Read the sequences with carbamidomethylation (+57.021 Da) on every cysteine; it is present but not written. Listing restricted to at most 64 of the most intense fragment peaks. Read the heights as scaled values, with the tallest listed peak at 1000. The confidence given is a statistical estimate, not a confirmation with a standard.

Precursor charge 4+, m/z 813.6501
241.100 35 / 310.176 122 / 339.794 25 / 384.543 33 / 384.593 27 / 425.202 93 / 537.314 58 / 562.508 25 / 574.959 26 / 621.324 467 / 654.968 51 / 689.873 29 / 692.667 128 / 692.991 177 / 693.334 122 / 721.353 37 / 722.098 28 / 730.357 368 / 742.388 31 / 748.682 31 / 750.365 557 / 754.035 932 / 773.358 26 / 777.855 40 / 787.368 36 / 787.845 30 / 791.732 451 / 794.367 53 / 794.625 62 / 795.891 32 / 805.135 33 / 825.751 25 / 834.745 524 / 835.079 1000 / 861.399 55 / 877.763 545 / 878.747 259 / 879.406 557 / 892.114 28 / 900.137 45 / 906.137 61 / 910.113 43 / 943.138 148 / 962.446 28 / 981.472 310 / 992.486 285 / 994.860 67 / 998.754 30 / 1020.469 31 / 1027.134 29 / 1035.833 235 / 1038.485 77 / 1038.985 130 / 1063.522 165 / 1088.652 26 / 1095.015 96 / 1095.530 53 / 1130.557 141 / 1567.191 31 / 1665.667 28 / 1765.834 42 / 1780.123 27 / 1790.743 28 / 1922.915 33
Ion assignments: nothing assigned
Leading candidate: not identified
Observed mass: 3250.571 Da

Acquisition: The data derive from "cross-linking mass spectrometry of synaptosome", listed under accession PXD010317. Source organism: Mus musculus. Cross-linking mass spectrometry with the MS-cleavable cross-linker DSSO was used to map protein-protein interactions and complex architecture in synaptosome and microsome fractions from mouse hippocampus and cerebellum. Each preparation was fractionated by strong cation exchange and the later, higher-charged fractions were analysed by LC-MS. Sample conditions: run type: fraction series; strain: C57BL/6; material: hippocampus; extract: synaptosome fraction; treatment: DSSO cross-linking; fraction: SCX fraction 17. Cleaved with trypsin. The measurements used LTQ Orbitrap Elite as the mass spectrometer and CID for fragmentation.